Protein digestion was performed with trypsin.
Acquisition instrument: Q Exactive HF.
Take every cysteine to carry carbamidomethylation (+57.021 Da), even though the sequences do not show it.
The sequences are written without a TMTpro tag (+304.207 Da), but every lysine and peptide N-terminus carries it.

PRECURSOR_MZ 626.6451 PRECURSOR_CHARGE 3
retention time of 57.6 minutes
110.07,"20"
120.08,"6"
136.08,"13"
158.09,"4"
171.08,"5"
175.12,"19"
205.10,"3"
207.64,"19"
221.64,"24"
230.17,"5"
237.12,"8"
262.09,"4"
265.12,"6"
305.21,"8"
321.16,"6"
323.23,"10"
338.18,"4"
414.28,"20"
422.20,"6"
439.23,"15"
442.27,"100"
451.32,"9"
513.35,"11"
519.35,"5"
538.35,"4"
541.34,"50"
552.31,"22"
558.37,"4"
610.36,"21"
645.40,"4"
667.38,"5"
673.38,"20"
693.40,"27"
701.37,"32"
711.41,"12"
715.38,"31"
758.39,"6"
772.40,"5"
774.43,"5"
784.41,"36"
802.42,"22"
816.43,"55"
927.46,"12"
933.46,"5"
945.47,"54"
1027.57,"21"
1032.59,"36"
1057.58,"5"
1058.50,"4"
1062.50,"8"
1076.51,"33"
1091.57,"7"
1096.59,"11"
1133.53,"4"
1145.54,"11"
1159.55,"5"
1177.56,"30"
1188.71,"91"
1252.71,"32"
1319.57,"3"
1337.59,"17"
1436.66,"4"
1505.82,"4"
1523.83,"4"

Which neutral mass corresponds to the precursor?
It comes to 1876.913 Da, via (m/z − 1.00728) × 3.

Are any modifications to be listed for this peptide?
No modification to report.

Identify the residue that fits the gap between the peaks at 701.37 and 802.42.
For a gap of 101.05, the match is threonine (T), with residue mass 101.05.

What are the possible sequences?
HVCTMETYITYR (prob. 99%)

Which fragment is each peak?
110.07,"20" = imm. H
120.08,"6" = unassigned
136.08,"13" = imm. Y
158.09,"4" = y1-NH3
171.08,"5" = unassigned
175.12,"19" = y1
205.10,"3" = unassigned
207.64,"19" = unassigned
221.64,"24" = b1++
230.17,"5" = unassigned
237.12,"8" = internal TY-CO
262.09,"4" = internal CT
265.12,"6" = internal TY
305.21,"8" = cleaved tag
321.16,"6" = y2-NH3
323.23,"10" = unassigned
338.18,"4" = y2
414.28,"20" = a1
422.20,"6" = y3-NH3
439.23,"15" = y3
442.27,"100" = b1
451.32,"9" = unassigned
513.35,"11" = a2
519.35,"5" = unassigned
538.35,"4" = unassigned
541.34,"50" = b2
552.31,"22" = y4
558.37,"4" = unassigned
610.36,"21" = unassigned
645.40,"4" = unassigned
667.38,"5" = unassigned
673.38,"20" = a3
693.40,"27" = unassigned
701.37,"32" = b3
711.41,"12" = unassigned
715.38,"31" = y5
758.39,"6" = unassigned
772.40,"5" = unassigned
774.43,"5" = a4
784.41,"36" = b4-H2O
802.42,"22" = b4
816.43,"55" = y6
927.46,"12" = y7-H2O
933.46,"5" = b5
945.47,"54" = y7
1027.57,"21" = unassigned
1032.59,"36" = unassigned
1057.58,"5" = unassigned
1058.50,"4" = y8-H2O
1062.50,"8" = b6
1076.51,"33" = y8
1091.57,"7" = unassigned
1096.59,"11" = unassigned
1133.53,"4" = unassigned
1145.54,"11" = b7-H2O
1159.55,"5" = y9-H2O
1177.56,"30" = y9
1188.71,"91" = unassigned
1252.71,"32" = unassigned
1319.57,"3" = y10-H2O
1337.59,"17" = y10
1436.66,"4" = y11
1505.82,"4" = unassigned
1523.83,"4" = unassigned

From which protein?
Sorting nexin-30 (Snx30, A0A0G2JUF2), residues 101 to 112.

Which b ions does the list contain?
b1, b2, b3, b4, b5 and b6.